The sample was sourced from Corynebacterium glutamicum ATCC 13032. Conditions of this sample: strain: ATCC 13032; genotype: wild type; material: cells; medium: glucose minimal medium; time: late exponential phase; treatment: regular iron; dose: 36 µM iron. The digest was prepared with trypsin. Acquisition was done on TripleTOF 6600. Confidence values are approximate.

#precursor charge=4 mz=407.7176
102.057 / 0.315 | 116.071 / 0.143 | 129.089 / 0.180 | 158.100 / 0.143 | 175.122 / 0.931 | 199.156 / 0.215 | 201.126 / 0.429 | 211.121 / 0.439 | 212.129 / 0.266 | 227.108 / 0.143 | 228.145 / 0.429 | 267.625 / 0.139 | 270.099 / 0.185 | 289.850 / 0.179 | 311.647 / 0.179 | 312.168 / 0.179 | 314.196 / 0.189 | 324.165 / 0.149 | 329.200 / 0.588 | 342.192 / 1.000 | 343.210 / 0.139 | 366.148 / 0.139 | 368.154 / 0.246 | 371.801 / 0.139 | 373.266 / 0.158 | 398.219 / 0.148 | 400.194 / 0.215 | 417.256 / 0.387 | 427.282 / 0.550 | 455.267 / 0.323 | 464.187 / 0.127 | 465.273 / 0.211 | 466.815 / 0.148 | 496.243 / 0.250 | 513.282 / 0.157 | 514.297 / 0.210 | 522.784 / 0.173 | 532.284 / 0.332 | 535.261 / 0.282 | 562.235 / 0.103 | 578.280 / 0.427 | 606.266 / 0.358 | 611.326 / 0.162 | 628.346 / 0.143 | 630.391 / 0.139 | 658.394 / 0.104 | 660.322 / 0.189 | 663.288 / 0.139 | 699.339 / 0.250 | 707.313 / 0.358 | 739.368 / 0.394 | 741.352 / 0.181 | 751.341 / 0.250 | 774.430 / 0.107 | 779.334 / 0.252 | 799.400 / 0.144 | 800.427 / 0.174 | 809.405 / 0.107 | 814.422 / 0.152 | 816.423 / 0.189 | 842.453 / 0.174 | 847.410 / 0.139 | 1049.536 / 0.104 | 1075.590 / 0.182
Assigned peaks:
m/z 175.12: y1
m/z 816.42: y6
m/z 522.78: y8++
m/z 228.15: b2
m/z 342.19: b3
m/z 455.27: b4
m/z 699.34: b6
m/z 799.40: y6-NH3
m/z 578.28: y9-H2O++
m/z 211.12: b2-NH3
m/z 314.20: a3
m/z 814.42: precursor++
m/z 400.19: internal QRD
Proposed peptide: ARNIEDIQRDIER
Chance of being right: 0.99
PTMs: none; Molecular formula: C66H114N24O24; Monoisotopic mass: 1626.8438 Da; Precursor mass error: -1.5 ppm; Intensity explained: 31%; Bond coverage: 7 of 12; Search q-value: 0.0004; Protein's organism: Corynebacterium glutamicum; Residues whose order the peaks leave open: A1-R2, Q8-E12